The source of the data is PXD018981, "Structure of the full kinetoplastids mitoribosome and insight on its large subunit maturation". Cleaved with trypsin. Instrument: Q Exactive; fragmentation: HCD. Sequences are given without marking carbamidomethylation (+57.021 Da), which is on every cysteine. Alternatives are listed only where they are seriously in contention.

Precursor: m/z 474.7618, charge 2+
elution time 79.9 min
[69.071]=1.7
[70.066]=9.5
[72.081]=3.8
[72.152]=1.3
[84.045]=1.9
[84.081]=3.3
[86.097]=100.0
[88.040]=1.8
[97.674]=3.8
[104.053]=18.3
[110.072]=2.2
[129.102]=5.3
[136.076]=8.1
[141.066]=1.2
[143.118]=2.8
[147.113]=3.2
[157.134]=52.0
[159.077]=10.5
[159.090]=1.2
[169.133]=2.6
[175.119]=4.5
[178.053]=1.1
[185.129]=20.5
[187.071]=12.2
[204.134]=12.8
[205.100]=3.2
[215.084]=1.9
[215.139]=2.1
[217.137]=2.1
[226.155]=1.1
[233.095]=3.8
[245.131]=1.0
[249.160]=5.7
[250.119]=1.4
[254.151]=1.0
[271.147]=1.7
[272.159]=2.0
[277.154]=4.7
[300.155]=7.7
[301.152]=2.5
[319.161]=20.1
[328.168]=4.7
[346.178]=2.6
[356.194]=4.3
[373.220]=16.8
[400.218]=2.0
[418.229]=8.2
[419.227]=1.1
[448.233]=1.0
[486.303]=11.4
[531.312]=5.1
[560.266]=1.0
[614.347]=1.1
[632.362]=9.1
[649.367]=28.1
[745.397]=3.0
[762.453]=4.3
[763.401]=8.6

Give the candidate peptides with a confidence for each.
DAIYIPTR
Confidence in the match: very high, 99%

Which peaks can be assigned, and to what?
175.119: y1, 373.220: y3, 486.303: y4, 649.367: y5, 762.453: y6, 187.071: b2, 300.155: b3, 356.194: y3-NH3, 88.040: a1, 159.077: a2, 272.159: a3, 157.134: internal AI-CO, 185.129: internal AI, 249.160: internal IY-CO, 277.154: internal IY, 70.066: immonium P, 86.097: immonium L/I, 136.076: immonium Y

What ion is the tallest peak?
The m/z 86.097 peak is immonium L/I, meaning the immonium ion of leucine or isoleucine.